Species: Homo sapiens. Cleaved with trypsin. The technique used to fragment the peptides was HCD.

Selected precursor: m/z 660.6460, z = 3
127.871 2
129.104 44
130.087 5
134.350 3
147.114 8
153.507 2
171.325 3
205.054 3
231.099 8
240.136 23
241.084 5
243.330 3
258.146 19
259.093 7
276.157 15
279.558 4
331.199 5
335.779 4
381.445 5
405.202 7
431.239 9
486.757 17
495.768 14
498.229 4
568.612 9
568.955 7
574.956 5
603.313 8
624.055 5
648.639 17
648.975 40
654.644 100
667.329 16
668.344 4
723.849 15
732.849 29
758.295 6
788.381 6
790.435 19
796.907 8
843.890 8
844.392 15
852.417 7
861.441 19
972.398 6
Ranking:
#1 EEEKMEVDEAEKKEEK (0.99)
Mass error: +6.1 ppm
Protein match: 26S proteasome non-ATPase regulatory subunit 1 (PSMD1, Q99460)
Organism: Homo sapiens
Ions assigned:
ion	m/z
y1	147.114
y2	276.157
y3	405.202
y5 2+	331.199
y6	790.435
y7 2+	431.239
y8 2+	495.768
y11 2+	667.329
y12 2+	732.849
y13 2+	796.907
b2	259.093
y1-H2O	129.104
y1-NH3	130.087
y2-H2O	258.146
y8-H2O 2+	486.757
y12-H2O 2+	723.849
y13-NH3 2+	788.381
y14-H2O 2+	852.417
b2-H2O	241.084
b4-H2O	498.229
b6-H2O	758.295
b8-H2O	972.398
b14-H2O 2+	843.890
b14-NH3 2+	844.392
a2	231.099
parent-H2O 3+	654.644